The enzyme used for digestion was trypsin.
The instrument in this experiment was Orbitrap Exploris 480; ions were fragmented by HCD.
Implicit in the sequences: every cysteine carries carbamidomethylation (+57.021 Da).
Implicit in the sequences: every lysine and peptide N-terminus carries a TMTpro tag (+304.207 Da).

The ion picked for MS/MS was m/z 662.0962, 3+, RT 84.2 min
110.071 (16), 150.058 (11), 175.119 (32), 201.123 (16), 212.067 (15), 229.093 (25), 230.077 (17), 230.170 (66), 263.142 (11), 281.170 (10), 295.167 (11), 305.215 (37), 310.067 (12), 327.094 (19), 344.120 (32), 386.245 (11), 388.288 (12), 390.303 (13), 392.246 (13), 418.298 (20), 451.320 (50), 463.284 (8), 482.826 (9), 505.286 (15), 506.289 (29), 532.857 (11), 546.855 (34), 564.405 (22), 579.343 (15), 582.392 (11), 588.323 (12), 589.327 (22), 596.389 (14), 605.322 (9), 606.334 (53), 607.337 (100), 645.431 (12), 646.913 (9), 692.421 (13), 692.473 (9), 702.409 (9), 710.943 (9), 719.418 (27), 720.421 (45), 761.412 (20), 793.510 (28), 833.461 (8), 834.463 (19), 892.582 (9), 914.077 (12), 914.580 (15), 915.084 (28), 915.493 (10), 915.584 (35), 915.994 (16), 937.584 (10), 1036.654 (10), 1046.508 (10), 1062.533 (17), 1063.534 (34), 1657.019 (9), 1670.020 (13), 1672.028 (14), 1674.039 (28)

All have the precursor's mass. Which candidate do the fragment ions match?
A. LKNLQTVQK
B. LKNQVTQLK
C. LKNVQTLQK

B, LKNQVTQLK. In terms of matched b and y ions, the counts are 3 for A, 10 for B and 7 for C.

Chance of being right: 0.99
What each peak is: 451.320: y1; 305.215: tag ion; 546.855: b4++; 793.510: y4; 564.405: y2; 418.298: b1; 596.389: b5++; 390.303: a1; 710.943: b7++; 646.913: b6++; 482.826: b3++; 892.582: y5